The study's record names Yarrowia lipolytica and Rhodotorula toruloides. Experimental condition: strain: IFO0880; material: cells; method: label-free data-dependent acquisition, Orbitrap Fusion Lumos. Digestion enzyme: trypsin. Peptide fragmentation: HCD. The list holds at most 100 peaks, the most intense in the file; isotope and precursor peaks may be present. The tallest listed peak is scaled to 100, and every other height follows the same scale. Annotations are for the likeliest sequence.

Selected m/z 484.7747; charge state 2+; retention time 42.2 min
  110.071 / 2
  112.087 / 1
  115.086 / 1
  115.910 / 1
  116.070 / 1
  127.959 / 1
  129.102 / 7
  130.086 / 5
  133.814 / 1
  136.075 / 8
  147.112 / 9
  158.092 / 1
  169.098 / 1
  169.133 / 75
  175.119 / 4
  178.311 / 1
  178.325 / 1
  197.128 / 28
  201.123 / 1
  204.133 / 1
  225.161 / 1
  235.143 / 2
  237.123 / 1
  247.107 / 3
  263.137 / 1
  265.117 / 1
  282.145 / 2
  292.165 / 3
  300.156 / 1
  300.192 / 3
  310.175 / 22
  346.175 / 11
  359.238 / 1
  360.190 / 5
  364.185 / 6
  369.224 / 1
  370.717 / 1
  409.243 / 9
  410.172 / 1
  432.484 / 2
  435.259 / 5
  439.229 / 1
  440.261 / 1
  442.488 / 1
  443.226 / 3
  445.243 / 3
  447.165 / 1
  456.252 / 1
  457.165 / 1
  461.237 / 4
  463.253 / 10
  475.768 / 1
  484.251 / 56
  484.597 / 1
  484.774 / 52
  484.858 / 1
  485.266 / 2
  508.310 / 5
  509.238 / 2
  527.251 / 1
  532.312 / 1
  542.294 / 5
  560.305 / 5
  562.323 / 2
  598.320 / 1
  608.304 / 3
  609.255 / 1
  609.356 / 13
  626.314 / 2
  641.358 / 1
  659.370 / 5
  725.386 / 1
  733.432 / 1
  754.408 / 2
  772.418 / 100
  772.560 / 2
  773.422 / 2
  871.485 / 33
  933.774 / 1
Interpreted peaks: y1-H2O (129.10), y1-NH3 (130.09), imm Y (136.08), y1 (147.11), a2 (169.13), b2 (197.13), internal TV (201.12), internal VY-CO (235.14), internal YT-CO (237.12), internal YT-H2O (247.11), internal VY (263.14), internal YT (265.12), y2-H2O (292.17), internal TVV (300.19), y2 (310.18), internal VYT-H2O (346.18), b3 (360.19), internal VYT (364.19), y3 (409.24), b4-H2O (443.23), b4 (461.24), internal VYTV (463.25), parent-H2O 2+ (475.77), parent 2+ (484.77), y4 (508.31), a5 (532.31), b5-H2O (542.29), b5 (560.31), y5 (609.36), b6-H2O (641.36), b6 (659.37), y6-H2O (754.41), y6 (772.42), y6 isotope (773.42), y7 (871.49)
Rank 1: PVYTVVYK
Confidence: confident, 99%
Precursor error: -3.1 ppm | Intensity explained: 80% | Bonds covered: 7 of 7 | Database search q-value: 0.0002 | Observed mass: 967.535 Da